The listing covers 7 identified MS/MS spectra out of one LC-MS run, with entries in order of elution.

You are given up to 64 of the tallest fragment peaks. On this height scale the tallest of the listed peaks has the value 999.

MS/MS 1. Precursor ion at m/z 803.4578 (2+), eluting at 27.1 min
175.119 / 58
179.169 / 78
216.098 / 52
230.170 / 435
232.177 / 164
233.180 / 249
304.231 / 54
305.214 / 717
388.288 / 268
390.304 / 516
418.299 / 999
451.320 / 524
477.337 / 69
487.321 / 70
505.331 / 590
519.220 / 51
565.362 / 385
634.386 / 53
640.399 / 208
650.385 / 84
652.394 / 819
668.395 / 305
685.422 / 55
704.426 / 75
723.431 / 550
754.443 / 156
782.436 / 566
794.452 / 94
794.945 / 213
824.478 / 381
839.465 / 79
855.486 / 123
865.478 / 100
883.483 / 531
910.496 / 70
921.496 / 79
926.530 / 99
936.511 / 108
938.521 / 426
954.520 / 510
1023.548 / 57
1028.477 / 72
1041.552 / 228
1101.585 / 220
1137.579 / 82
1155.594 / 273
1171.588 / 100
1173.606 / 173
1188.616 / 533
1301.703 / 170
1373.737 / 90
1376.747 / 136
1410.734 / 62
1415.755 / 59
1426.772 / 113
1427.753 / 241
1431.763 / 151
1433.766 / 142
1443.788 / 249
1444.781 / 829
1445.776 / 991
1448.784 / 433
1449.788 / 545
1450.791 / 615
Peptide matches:
#1 [TMTpro]-LSYNTASNK[TMTpro] 99%
Fragment matches:
m/z 216.10: int(NT)
m/z 305.21: cleaved tag
m/z 390.30: a1
m/z 418.30: b1
m/z 451.32: y1
m/z 477.34: a2
m/z 487.32: b2-H2O
m/z 505.33: b2
m/z 565.36: y2
m/z 634.39: y3-H2O
m/z 640.40: a3
m/z 650.39: b3-H2O
m/z 652.39: y3
m/z 668.40: b3
m/z 723.43: y4
m/z 754.44: a4
m/z 782.44: b4
m/z 794.45: precursor-H2O++
m/z 794.95: precursor-NH3++
m/z 824.48: y5
m/z 855.49: a5
m/z 865.48: b5-H2O
m/z 883.48: b5
m/z 921.50: y6-NH3
m/z 926.53: a6
m/z 936.51: b6-H2O
m/z 938.52: y6
m/z 954.52: b6
m/z 1023.55: b7-H2O
m/z 1041.55: b7
m/z 1101.59: y7
m/z 1137.58: b8-H2O
m/z 1155.59: b8
m/z 1171.59: y8-NH3
m/z 1188.62: y8

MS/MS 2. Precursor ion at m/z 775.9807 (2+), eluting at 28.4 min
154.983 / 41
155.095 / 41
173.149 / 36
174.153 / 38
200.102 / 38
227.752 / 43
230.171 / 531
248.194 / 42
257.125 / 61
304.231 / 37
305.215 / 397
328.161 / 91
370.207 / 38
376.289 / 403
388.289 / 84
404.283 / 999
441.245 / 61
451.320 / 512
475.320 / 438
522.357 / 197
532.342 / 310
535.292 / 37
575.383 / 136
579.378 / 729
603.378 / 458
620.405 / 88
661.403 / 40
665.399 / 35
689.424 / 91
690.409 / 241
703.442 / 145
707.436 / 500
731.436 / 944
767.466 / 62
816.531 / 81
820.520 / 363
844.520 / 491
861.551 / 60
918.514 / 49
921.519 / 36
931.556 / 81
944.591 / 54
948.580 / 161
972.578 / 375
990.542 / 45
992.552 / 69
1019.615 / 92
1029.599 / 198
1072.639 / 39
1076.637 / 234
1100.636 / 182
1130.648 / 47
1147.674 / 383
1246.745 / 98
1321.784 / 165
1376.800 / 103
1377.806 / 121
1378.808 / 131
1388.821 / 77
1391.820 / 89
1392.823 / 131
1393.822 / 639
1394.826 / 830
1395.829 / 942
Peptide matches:
#1 [TMTpro]-VAGAQIQGAK[TMTpro] 99%
Fragment matches:
m/z 200.10: int(AQ)
m/z 257.13: int(GAQ)
m/z 305.22: cleaved tag
m/z 328.16: int(AGAQ)
m/z 370.21: int(QIQ)
m/z 376.29: a1
m/z 404.28: b1
m/z 441.25: int(AQIQ)
m/z 451.32: y1
m/z 475.32: b2
m/z 522.36: y2
m/z 532.34: b3
m/z 575.38: a4
m/z 579.38: y3
m/z 603.38: b4
m/z 689.42: y4-H2O
m/z 690.41: y4-NH3
m/z 703.44: a5
m/z 707.44: y4
m/z 731.44: b5
m/z 767.47: precursor-NH3++
m/z 820.52: y5
m/z 844.52: b6
m/z 931.56: y6-NH3
m/z 948.58: y6
m/z 972.58: b7
m/z 1019.62: y7
m/z 1029.60: b8
m/z 1072.64: a9
m/z 1076.64: y8
m/z 1100.64: b9
m/z 1130.65: y9-NH3
m/z 1147.67: y9

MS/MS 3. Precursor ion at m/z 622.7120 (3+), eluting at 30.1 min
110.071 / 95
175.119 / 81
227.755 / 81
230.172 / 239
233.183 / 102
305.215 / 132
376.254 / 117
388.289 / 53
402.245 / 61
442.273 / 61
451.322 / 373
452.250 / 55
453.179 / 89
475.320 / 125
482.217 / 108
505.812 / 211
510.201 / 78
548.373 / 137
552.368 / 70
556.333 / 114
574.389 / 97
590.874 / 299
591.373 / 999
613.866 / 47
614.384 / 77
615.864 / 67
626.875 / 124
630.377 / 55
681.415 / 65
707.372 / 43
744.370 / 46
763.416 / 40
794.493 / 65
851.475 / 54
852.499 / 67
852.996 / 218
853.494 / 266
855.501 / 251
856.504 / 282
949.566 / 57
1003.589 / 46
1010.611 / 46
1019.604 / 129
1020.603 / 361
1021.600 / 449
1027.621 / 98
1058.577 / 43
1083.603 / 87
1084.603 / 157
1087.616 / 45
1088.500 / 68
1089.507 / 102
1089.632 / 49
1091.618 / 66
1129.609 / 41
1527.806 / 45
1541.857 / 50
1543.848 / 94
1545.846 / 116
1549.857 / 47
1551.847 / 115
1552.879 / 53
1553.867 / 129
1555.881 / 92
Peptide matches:
#1 [TMTpro]-K[TMTpro]ASDLEYK[TMTpro] 90%
Fragment matches:
m/z 305.22: cleaved tag
m/z 451.32: y1
m/z 505.81: b4++
m/z 614.38: y2
m/z 626.88: b6++
m/z 856.50: y4
m/z 1010.61: b4
m/z 1058.58: y6
m/z 1129.61: y7

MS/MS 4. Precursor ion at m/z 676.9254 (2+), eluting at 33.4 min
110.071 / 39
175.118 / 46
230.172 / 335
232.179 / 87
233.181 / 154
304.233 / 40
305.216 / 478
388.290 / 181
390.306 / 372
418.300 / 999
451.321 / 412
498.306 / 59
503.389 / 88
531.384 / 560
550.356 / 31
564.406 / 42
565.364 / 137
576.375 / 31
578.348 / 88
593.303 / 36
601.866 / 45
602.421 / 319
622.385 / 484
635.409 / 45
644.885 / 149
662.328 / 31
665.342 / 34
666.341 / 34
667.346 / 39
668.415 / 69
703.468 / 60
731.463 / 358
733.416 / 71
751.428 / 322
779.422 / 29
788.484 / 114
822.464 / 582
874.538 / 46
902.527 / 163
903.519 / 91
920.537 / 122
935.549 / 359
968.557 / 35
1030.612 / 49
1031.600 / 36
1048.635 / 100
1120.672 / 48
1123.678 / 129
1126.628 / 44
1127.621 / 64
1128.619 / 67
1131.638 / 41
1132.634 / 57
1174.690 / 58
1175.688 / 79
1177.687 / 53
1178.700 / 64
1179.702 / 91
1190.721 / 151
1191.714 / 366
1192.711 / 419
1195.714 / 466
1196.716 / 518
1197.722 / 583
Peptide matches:
#1 [TMTpro]-LIAEGNK[TMTpro] 99%
Fragment matches:
m/z 305.22: cleaved tag
m/z 390.31: a1
m/z 418.30: b1
m/z 451.32: y1
m/z 503.39: a2
m/z 531.38: b2
m/z 565.36: y2
m/z 602.42: b3
m/z 622.39: y3
m/z 668.42: precursor-NH3++
m/z 703.47: a4
m/z 731.46: b4
m/z 733.42: y4-H2O
m/z 751.43: y4
m/z 788.48: b5
m/z 822.46: y5
m/z 874.54: a6
m/z 902.53: b6
m/z 935.55: y6

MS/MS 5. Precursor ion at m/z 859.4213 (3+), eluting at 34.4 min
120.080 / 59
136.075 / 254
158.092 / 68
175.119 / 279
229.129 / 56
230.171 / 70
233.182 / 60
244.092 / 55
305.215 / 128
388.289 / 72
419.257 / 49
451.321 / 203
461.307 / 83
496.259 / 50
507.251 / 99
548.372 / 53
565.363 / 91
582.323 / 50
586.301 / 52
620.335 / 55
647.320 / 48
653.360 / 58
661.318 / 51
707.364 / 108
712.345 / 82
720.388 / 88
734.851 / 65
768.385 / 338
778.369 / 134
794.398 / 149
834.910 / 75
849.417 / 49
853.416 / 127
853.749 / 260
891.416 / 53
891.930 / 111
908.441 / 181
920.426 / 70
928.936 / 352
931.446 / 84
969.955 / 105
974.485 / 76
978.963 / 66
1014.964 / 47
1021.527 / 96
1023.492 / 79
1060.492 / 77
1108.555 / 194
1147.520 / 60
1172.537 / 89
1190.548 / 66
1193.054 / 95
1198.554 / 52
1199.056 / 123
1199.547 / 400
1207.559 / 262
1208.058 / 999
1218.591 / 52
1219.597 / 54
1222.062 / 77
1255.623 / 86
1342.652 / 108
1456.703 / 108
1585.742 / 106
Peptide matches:
#1 [TMTpro]-GVSGDRDENSFSLNSSISSSAR 99%
Fragment matches:
m/z 120.08: imm. F
m/z 158.09: y1-NH3
m/z 175.12: y1
m/z 229.13: y2-NH3
m/z 244.09: int(EN)
m/z 305.22: cleaved tag
m/z 461.31: b2
m/z 496.26: b7++
m/z 507.25: y5
m/z 620.34: y6
m/z 661.32: b10++
m/z 707.36: y7
m/z 720.39: b5
m/z 734.85: b11++
m/z 778.37: b12++
m/z 794.40: y8
m/z 834.91: b13++
m/z 853.42: precursor-H2O+++
m/z 853.75: precursor-NH3+++
m/z 891.42: y9-NH3
m/z 891.93: b14++
m/z 908.44: y9
m/z 920.43: y17-NH3++
m/z 928.94: y17++
m/z 969.96: b16-H2O++
m/z 974.49: b7-NH3
m/z 978.96: b16++
m/z 1014.96: y19++
m/z 1021.53: y10
m/z 1108.56: y11
m/z 1193.05: b21-NH3++
m/z 1255.62: y12
m/z 1342.65: y13
m/z 1456.70: y14
m/z 1585.74: y15

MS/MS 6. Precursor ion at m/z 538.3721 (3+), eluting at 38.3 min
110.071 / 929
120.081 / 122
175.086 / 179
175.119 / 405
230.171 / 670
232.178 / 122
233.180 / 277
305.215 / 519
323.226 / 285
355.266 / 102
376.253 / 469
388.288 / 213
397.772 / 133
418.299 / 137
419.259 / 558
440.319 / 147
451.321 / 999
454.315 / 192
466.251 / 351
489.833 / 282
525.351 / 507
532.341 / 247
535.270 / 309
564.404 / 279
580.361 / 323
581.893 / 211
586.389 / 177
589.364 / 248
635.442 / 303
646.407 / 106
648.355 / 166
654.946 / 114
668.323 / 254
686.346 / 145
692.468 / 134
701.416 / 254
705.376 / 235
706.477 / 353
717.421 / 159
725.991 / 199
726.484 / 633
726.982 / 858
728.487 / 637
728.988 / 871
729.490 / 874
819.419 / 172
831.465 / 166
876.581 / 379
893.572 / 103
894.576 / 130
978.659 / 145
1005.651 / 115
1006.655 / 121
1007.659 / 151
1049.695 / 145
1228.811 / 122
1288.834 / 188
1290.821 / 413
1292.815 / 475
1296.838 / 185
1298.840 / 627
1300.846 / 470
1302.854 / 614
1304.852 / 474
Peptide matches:
#1 [TMTpro]-K[TMTpro]GLAAIK[TMTpro] 99%
Fragment matches:
m/z 305.22: cleaved tag
m/z 397.77: b2++
m/z 451.32: y1
m/z 454.32: b3++
m/z 489.83: b4++
m/z 525.35: b5++
m/z 564.40: y2
m/z 581.89: b6++
m/z 635.44: y3
m/z 706.48: y4
m/z 876.58: y6
m/z 978.66: b4
m/z 1049.70: b5

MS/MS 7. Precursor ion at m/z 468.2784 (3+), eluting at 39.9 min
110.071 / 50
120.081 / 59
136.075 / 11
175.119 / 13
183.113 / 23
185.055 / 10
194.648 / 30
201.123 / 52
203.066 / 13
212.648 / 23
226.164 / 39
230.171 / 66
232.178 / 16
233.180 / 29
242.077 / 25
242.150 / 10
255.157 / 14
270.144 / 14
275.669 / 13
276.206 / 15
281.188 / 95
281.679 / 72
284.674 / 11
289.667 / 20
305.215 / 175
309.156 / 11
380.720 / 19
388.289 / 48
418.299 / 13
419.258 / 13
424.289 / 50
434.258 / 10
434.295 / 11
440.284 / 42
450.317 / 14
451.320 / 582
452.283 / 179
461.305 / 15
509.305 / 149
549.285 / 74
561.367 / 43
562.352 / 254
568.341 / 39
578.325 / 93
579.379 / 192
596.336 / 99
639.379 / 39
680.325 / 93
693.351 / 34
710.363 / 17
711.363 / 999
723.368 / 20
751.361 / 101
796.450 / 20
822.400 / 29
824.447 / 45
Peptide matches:
#1 [TMTpro]-FGSDLQK[TMTpro] 99%
Fragment matches:
m/z 120.08: imm. F
m/z 185.06: int(SD-H2O)
m/z 203.07: int(SD)
m/z 226.16: y1++
m/z 242.15: int(LQ)
m/z 281.68: y2-NH3++
m/z 305.22: cleaved tag
m/z 424.29: a1
m/z 434.30: y1-NH3
m/z 451.32: y1
m/z 452.28: b1
m/z 509.31: b2
m/z 561.37: y2-H2O
m/z 562.35: y2-NH3
m/z 568.34: a3
m/z 578.33: b3-H2O
m/z 579.38: y2
m/z 596.34: b3
m/z 693.35: b4-H2O
m/z 711.36: b4
m/z 796.45: a5
m/z 824.45: b5

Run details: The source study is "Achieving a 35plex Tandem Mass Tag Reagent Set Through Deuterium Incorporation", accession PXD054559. Source organism: Homo sapiens. Sample conditions: material: cells. Digested with trypsin. These are HCD spectra.